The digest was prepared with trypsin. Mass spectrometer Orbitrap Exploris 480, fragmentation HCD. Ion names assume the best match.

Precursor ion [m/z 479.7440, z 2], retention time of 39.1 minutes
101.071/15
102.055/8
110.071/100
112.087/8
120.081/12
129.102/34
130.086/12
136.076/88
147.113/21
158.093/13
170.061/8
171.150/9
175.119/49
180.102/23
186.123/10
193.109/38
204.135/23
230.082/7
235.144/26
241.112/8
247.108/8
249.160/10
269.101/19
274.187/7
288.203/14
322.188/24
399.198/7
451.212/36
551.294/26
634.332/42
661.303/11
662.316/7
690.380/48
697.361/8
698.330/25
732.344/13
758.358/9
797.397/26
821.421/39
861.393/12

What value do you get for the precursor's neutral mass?
Take the m/z, subtract 1.00728, multiply what remains by 2, and you get 957.473 Da.

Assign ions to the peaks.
{"y1 +R": 175.119, "y2 +L": 288.203, "y6": 690.380, "y7 +M": 821.421, "y1-NH3": 158.093, "a2": 241.112, "immonium E": 102.055, "immonium H": 110.071, "immonium R-NH3": 112.087}

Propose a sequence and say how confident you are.
HMSVSELR
Probability: 99%

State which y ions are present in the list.
y1, y2, y6 and y7.

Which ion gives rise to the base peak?
The ion observed at m/z 110.071 is immonium H. It represents the immonium ion of histidine.

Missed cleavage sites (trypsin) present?
Zero.

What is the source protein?
GTP 3',8-cyclase (MOCS1, A0A1L7NVA1), residues 587 to 594; number of other genes with the same peptide: 3.